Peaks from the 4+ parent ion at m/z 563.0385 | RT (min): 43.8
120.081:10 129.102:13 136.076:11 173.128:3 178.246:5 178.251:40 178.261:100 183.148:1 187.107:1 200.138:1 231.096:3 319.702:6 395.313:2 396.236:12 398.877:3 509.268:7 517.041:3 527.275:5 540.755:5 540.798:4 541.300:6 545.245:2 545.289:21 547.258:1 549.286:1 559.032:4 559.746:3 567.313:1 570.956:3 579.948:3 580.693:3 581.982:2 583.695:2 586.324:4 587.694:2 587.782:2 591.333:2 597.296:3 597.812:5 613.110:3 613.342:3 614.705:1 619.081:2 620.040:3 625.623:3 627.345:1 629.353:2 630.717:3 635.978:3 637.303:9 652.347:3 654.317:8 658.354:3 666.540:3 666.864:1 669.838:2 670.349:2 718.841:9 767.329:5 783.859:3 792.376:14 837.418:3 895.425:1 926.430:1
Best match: VKHSTIFENLANKADRDQY 90%
Mods: none; Theoretical neutral mass: 2248.1236 Da; Mass error: +0.6 ppm; Intensity explained: 17%; Backbone bonds with an ion: 7 of 18; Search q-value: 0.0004; Source protein: Serotransferrin (TF, P02787); Residues: 224-242; Precursor neutral mass: 2248.125 Da
Marked peaks:
y13(2+)	792.376
immonium Y	136.076
immonium F	120.081
y12(2+)	718.841
y11(2+)	654.317
y6	767.329
y9(2+)	540.755
y10(2+)	597.296
y13-NH3(2+)	783.859
y7	895.425

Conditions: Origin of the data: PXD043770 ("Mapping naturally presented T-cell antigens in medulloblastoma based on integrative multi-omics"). Sample from Homo sapiens. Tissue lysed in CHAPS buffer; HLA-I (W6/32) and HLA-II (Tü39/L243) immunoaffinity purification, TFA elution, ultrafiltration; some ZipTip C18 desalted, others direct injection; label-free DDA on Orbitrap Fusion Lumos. Protease digestion: not performed. MS/MS on Orbitrap Fusion Lumos, fragmentation by HCD.